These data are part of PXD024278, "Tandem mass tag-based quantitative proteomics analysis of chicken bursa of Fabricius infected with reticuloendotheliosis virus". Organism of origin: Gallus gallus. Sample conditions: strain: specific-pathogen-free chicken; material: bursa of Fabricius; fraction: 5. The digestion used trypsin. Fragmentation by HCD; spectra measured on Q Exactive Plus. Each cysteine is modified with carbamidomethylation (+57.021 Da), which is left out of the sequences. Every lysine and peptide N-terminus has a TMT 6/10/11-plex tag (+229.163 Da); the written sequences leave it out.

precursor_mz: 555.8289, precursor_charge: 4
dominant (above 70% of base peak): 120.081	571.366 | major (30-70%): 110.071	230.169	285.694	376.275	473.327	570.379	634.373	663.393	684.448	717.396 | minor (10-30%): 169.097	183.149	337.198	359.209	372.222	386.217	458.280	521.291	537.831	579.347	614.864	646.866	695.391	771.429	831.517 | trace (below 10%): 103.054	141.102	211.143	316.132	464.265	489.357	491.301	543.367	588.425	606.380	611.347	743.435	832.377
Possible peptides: {"EVLLFPAM[Oxidation]KPEDK": "99%"}
Chemical formula: C94[13C]12H173N18[15N]3O27S
Monoisotopic mass: 2219.2844 Da
Precursor error: +0.9 ppm
Matched intensity: 62%
Cleavages seen: 11 of 12
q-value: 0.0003
Fragment ions:
- y1, 376.275
- y2, 491.301
- y4, 717.396
- y5++, 537.831
- y6++, 611.347
- y7++, 646.866
- y8++, 695.391
- b1, 359.209
- b2, 458.280
- b3, 571.366
- b4, 684.448
- b5, 831.517
- y6-CH4SO++, 579.347
- y7-CH4SO++, 614.864
- y8-CH4SO++, 663.393
- a3, 543.367
- internal PA-CO, 141.102
- internal PA, 169.097
- internal PAM[Oxidation], 316.132
- imm(F), 120.081
- cleaved tag, 230.169